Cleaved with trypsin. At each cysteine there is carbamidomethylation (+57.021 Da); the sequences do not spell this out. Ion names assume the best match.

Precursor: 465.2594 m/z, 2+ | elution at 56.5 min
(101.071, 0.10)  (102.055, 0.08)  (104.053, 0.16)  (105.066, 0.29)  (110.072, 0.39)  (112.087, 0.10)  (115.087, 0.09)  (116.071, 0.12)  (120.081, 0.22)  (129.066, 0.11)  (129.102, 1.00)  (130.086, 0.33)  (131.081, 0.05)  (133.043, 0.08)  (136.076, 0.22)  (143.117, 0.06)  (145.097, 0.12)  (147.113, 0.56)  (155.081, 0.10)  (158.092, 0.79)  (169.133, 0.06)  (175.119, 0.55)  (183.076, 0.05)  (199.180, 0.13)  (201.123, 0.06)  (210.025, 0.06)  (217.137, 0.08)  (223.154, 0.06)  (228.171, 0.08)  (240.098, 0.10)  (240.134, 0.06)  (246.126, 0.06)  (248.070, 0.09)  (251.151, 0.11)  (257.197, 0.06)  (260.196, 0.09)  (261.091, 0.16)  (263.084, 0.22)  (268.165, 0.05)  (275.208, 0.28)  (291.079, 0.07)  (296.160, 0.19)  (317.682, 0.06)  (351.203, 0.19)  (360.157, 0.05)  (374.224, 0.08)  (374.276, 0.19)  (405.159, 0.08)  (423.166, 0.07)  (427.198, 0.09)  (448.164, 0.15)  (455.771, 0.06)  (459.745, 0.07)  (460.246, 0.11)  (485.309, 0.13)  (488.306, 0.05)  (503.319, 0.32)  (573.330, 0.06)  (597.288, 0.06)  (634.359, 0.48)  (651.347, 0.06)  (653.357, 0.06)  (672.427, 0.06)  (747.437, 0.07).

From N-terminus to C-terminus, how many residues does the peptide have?
Residues: 8.

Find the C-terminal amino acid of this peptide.
K = lysine.

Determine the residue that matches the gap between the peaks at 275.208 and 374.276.
Here the gap is 99.068, a match for valine (V) with its residue mass of 99.068.

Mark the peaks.
147.113 is y1, 275.208 is y2, 374.276 is y3, 503.319 is y4, 634.359 is y5, 317.682 is y5^2, 747.437 is y6, 374.224 is y6^2, 183.076 is b2, 296.160 is b3, 427.198 is b4, 129.102 is y1-H2O, 130.086 is y1-NH3, 257.197 is y2-H2O, 485.309 is y4-H2O, 155.081 is a2, 268.165 is a3, 360.157 is internal MEV, 101.071 is imm Q, 102.055 is imm E, 104.053 is imm M

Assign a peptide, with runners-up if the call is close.
[Gln->pyro-Glu]-QALMEVKK
Confidence in the match: 99%

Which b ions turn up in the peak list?
b2, b3 and b4.

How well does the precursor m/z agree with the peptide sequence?
By calculation the m/z is 465.2599, which means an error of -1.0 ppm.

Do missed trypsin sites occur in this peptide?
missed=1; after K7.